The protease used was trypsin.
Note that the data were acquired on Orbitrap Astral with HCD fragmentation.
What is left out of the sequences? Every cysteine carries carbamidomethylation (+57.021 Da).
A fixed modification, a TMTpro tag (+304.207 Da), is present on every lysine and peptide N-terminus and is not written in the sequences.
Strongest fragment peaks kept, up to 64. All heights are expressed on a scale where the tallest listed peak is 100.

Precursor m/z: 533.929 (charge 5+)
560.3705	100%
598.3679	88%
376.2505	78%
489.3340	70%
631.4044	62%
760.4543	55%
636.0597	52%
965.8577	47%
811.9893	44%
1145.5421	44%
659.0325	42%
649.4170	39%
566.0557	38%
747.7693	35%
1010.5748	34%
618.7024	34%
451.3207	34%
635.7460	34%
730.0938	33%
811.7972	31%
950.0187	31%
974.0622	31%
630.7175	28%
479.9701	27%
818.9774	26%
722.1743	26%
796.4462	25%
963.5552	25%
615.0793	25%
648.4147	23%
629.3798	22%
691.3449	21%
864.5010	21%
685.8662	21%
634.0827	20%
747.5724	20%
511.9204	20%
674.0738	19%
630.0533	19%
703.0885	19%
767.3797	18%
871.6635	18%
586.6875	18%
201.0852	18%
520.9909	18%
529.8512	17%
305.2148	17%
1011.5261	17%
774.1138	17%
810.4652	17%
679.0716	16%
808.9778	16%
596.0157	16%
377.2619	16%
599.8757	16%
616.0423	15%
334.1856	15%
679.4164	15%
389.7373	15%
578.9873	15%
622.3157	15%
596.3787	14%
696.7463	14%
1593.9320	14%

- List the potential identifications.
  ALAAELNQLRAKEPTK
How sure: almost certain, 99%
Could also be: -

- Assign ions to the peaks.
  451.32 y1, 649.42 y3, 389.74 y4++, 479.97 y7+++, 598.37 y10+++, 636.06 y11+++, 679.07 y12+++, 376.25 b1, 489.33 b2, 560.37 b3, 631.40 b4, 760.45 b5, 630.05 b12+++, 305.21 intact tag